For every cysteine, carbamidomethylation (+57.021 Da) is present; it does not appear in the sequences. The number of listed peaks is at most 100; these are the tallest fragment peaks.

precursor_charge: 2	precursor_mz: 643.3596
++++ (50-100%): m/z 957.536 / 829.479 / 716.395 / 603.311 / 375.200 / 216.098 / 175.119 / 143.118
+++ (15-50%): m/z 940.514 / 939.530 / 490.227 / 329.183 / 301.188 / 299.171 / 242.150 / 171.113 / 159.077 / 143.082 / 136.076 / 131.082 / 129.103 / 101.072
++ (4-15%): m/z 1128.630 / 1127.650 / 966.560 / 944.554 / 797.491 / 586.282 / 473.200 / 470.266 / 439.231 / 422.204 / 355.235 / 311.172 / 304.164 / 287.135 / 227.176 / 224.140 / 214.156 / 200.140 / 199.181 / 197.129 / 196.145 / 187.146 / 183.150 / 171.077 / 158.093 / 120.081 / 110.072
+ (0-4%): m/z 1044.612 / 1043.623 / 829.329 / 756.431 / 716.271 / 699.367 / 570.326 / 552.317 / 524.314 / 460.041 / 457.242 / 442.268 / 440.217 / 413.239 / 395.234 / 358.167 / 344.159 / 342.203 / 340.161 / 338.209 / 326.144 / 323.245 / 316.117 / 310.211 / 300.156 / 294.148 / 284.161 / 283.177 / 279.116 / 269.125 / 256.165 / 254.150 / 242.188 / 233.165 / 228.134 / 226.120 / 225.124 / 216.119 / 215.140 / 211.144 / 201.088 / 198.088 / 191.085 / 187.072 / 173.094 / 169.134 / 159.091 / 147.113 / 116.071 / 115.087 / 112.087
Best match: SAGIQLLLDAER
Estimated confidence: near certain
Close rivals: none in contention
Mods: none; Calculated mass: 1284.7038 Da; Precursor error: +0.7 ppm; Explained intensity: 79%; Backbone bonds with an ion: 10 of 11; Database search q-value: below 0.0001; Neutral mass: 1284.705 Da; Residues the ladder does not order: S1-A2
Interpreted peaks: 175.119 -> y(1), 304.164 -> y(2), 375.200 -> y(3), 490.227 -> y(4), 603.311 -> y(5), 716.395 -> y(6), 829.479 -> y(7), 957.536 -> y(8), 1127.650 -> y(10), 159.077 -> b(2), 216.098 -> b(3), 329.183 -> b(4), 457.242 -> b(5), 570.326 -> b(6), 158.093 -> y(1)-NH3, 287.135 -> y(2)-NH3, 473.200 -> y(4)-NH3, 586.282 -> y(5)-NH3, 699.367 -> y(6)-NH3, 939.530 -> y(8)-H2O, 940.514 -> y(8)-NH3, 470.266 -> y(8)-H2O^2+, 198.088 -> b(3)-H2O, 311.172 -> b(4)-H2O, 439.231 -> b(5)-H2O, 440.217 -> b(5)-NH3, 552.317 -> b(6)-H2O, 131.082 -> a(2), 301.188 -> a(4), 143.118 -> int. GI-CO, 171.113 -> int. GI, 173.094 -> int. AE-CO, 187.072 -> int. DA, 199.181 -> int. LL-CO, 201.088 -> int. AE, 214.156 -> int. IQ-CO, 227.176 -> int. LL, 242.150 -> int. IQ, 299.171 -> int. GIQ, 300.156 -> int. LDA, 316.117 -> int. DAE, 342.203 -> int. LLD, 355.235 -> int. IQL, 413.239 -> int. LLDA, 101.072 -> immonium Q, 112.087 -> immonium R-NH3

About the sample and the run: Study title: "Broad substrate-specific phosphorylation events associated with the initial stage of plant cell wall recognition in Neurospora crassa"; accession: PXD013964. Biological source: Neurospora crassa. Sample details: strain: FGSC 2489; genotype: wild type; medium: Vogel's salts, pre-grown on 2% sucrose; treatment: cellobiose; dose: 0.5%; time: 2 minute. Protease used: trypsin. Run on Q Exactive.